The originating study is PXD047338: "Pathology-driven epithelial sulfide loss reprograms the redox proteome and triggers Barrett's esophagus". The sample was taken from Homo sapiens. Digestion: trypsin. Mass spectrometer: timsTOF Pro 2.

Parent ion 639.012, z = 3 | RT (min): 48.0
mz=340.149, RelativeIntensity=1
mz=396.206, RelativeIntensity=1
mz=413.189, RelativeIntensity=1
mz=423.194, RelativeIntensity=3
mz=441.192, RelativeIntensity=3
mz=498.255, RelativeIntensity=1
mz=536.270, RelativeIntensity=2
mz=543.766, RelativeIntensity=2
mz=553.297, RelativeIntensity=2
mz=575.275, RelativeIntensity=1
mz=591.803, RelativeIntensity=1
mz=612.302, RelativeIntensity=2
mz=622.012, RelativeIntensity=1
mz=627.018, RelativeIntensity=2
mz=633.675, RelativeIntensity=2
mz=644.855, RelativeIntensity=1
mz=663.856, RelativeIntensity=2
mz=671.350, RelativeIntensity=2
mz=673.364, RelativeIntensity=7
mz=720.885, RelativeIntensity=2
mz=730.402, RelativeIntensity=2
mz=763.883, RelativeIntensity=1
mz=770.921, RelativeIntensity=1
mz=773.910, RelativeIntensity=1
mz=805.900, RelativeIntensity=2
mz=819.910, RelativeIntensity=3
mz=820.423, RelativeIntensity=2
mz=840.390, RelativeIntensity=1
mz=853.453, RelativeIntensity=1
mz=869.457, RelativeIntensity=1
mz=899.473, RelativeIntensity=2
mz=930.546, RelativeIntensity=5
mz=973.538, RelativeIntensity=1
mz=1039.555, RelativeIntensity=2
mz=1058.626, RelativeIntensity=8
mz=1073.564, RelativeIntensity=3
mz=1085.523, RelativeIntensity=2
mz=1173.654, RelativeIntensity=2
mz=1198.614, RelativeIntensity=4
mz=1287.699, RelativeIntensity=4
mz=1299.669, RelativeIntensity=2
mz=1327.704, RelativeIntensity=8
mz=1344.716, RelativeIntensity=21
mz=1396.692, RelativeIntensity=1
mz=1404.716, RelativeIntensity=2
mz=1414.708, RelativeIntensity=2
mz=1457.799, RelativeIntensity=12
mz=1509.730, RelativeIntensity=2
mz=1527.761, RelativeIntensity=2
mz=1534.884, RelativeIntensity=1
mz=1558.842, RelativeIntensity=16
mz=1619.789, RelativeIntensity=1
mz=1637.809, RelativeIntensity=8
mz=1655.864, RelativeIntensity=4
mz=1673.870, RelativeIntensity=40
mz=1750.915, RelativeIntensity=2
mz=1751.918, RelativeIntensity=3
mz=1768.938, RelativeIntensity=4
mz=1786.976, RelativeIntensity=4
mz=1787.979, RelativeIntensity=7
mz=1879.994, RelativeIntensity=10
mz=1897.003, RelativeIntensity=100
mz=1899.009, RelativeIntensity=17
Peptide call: QLDTLGNDKGRLQSELK (prob. 0.99)
Chemical formula: C80H139N25O29 | Calculated mass: 1914.0171 Da | Explained intensity: 45% | Bond coverage: 11 of 16 | Protein: Keratin, type II cytoskeletal 4 (KRT4, P19013) | Position in protein: 198-214
Annotated peaks:
b3-NH3	340.149
b4-NH3	441.192
b5-H2O	553.297
y12-H2O++	663.856
y13-NH3++	720.885
y14-H2O++	770.921
b15-NH3++	819.910
y8	930.546
y9	1058.626
y10	1173.654
b11	1198.614
y11	1287.699
y12-NH3	1327.704
y12	1344.716
y13	1457.799
y14	1558.842
b15-H2O	1637.809
y15	1673.870
b16-H2O	1750.915
b16-NH3	1751.918
b16	1768.938
y16	1786.976
y16 iso1	1787.979